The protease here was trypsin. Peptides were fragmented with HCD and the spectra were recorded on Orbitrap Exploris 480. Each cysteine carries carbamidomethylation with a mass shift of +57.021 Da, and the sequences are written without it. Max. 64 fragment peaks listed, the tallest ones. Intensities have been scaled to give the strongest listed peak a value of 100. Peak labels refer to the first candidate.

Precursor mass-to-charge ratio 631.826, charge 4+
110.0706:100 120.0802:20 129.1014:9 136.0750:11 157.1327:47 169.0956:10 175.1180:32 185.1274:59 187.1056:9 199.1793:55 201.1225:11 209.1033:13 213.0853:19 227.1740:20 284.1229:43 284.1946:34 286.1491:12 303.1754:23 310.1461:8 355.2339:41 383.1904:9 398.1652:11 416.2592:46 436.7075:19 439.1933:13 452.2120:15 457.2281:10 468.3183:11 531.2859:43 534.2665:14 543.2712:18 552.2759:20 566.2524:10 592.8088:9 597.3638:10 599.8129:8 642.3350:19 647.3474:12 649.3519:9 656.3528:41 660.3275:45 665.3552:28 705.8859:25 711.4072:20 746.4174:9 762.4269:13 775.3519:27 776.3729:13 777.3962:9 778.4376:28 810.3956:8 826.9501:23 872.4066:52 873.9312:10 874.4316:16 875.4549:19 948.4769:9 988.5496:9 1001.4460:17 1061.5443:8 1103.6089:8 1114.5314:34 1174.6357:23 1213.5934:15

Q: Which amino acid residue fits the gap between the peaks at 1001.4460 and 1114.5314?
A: gap=113.0854; residue=leucine or isoleucine (L/I); residue mass=113.0841

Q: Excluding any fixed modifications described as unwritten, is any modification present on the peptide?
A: No modification to report.

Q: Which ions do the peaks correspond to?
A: 175.1180 y1 +R, 303.1754 y2 +Q, 416.2592 y3 +L, 531.2859 y4 +D, 660.3275 y5 +E, 775.3519 y6 +D, 872.4066 y7 +P, 436.7075 y7++, 1001.4460 y8 +E, 1114.5314 y9 +L, 1213.5934 y10 +V, 873.9312 y15++, 227.1740 b2 +LL, 665.3552 b6, 778.4376 b7 +L, 1103.6089 b10 +PLD, 1174.6357 b11 +A, 656.3528 b12++ +H, 705.8859 b13++ +V, 762.4269 b14++ +L, 826.9501 b15++ +E, 286.1491 y2-NH3, 647.3474 b6-H2O, 199.1793 a2, 209.1033 internal-AH, 213.0853 internal-PD, 439.1933 internal-TAHE, 534.2665 internal-PLDAH, 110.0706 immonium H, 874.4316 y15++ M+1

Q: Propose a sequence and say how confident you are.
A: LLTAHELPLDAHVLEPDEDLQR
Confidence in the match: secure
Other candidates: none in contention